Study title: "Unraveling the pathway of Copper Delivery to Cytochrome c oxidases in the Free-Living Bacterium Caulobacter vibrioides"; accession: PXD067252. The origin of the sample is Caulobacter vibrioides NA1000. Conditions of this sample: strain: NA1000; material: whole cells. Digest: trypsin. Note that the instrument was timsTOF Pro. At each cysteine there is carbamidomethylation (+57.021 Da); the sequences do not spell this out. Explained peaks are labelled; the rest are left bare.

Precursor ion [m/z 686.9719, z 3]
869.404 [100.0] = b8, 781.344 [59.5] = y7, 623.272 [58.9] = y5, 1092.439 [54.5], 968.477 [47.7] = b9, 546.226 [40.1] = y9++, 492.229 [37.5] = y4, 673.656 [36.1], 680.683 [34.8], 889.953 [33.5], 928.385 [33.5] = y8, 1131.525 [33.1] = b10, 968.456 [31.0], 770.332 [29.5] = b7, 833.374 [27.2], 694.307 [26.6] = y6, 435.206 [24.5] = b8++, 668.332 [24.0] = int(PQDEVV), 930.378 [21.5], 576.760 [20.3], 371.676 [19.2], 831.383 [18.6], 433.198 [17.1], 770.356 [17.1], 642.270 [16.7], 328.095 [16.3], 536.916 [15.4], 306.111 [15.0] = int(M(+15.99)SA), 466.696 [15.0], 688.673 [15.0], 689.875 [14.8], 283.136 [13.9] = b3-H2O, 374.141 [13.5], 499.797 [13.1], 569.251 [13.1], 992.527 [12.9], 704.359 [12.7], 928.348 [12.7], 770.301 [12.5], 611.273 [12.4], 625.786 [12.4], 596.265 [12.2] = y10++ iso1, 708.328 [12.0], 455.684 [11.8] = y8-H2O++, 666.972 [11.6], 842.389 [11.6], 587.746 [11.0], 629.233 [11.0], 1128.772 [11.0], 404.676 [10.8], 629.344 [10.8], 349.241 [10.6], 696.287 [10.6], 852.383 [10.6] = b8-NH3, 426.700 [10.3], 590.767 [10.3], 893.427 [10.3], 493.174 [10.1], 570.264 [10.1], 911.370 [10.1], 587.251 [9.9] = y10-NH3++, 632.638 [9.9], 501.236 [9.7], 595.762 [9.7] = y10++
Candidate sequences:
- DGKPQDEVVYM(+15.99)SAMEESK (confidence 0.90)
Bonds covered: 8 of 17
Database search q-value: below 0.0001
Protein's organism: Caulobacter vibrioides
Stretches of unproven order: D1-E7, E15-K18